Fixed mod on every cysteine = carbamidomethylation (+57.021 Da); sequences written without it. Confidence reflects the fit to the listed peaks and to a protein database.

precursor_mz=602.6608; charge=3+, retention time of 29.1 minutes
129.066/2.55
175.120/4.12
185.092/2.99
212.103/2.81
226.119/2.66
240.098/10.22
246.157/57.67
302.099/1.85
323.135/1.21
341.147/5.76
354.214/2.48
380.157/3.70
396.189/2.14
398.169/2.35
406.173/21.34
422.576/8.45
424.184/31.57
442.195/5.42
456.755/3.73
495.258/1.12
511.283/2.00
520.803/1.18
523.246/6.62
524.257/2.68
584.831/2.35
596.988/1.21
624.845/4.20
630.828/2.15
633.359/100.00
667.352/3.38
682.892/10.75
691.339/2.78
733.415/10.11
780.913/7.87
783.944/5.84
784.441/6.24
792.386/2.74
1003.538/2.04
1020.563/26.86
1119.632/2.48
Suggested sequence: (pyro)-QQTTVPQKPRQVADAR
Posterior probability: 0.99
Other possibilities: none found
PTMs: cyclisation to pyroglutamate on the N-terminus
Calculated mass: 1804.9544 Da
Error: +3.4 ppm
Protein: Polymerase delta-interacting protein 3 (POLDIP3, Q9BY77)
Position in protein: 103-118
Ion assignments:
129.066/2.55 = ?
175.120/4.12 = y1
185.092/2.99 = ?
212.103/2.81 = a2
226.119/2.66 = int(PQ)
240.098/10.22 = b2
246.157/57.67 = y2
302.099/1.85 = ?
323.135/1.21 = b3-H2O
341.147/5.76 = b3
354.214/2.48 = int(PQK)
380.157/3.70 = ?
396.189/2.14 = ?
398.169/2.35 = ?
406.173/21.34 = ?
422.576/8.45 = ?
424.184/31.57 = b4-H2O
442.195/5.42 = b4
456.755/3.73 = y8^2+
495.258/1.12 = ?
511.283/2.00 = ?
520.803/1.18 = y9^2+
523.246/6.62 = ?
524.257/2.68 = ?
584.831/2.35 = y10^2+
596.988/1.21 = parent-NH3^3+
624.845/4.20 = y11-NH3^2+
630.828/2.15 = ?
633.359/100.00 = y11^2+
667.352/3.38 = int(PRQVAD)
682.892/10.75 = y12^2+
691.339/2.78 = ?
733.415/10.11 = y13^2+
780.913/7.87 = b14^2+
783.944/5.84 = y14^2+
784.441/6.24 = y14^2+ iso1
792.386/2.74 = ?
1003.538/2.04 = ?
1020.563/26.86 = ?
1119.632/2.48 = ?

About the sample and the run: Sample from Homo sapiens. Proteolysis was carried out with trypsin. Fragmentation | HCD.